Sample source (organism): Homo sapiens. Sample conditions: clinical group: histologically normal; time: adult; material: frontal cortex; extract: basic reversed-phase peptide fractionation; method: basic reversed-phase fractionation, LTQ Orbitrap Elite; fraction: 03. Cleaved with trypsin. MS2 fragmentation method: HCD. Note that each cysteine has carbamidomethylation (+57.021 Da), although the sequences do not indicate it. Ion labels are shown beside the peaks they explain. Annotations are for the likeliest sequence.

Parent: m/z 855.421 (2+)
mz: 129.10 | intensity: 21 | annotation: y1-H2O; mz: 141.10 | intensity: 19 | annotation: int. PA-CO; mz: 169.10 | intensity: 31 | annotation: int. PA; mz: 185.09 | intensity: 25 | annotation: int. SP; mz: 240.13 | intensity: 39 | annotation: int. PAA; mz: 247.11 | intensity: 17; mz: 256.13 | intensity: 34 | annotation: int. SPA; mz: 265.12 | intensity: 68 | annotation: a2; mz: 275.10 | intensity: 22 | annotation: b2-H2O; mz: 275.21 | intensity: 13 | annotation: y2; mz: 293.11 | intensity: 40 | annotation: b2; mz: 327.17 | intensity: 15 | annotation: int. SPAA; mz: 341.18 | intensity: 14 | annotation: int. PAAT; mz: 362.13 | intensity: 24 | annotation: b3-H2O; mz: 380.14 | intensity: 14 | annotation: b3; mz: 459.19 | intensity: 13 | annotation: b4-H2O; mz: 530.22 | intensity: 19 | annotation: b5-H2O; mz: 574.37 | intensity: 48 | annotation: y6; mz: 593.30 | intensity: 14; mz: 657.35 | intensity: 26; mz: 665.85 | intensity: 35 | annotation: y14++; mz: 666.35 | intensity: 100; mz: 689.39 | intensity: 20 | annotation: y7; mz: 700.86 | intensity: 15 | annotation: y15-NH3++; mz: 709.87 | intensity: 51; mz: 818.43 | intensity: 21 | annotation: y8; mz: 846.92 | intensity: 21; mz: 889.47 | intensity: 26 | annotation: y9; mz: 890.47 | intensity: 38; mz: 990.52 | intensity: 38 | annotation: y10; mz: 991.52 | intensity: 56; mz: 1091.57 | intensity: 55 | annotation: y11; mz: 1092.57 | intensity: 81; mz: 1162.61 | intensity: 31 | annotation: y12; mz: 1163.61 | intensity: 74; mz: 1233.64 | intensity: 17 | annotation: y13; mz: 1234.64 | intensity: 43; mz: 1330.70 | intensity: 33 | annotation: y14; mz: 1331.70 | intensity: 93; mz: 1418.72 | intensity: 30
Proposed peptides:
* EYSPAATTAEN[+0.9840]GGGKKK: 99%
Modifications: deamidation on N11; Elemental formula: C72H116N20O28; Explained intensity: 54%; Cleavages seen: 11 of 16; Neutral mass: 1708.827 Da; Order taken from the database: E1-Y2, G12-K15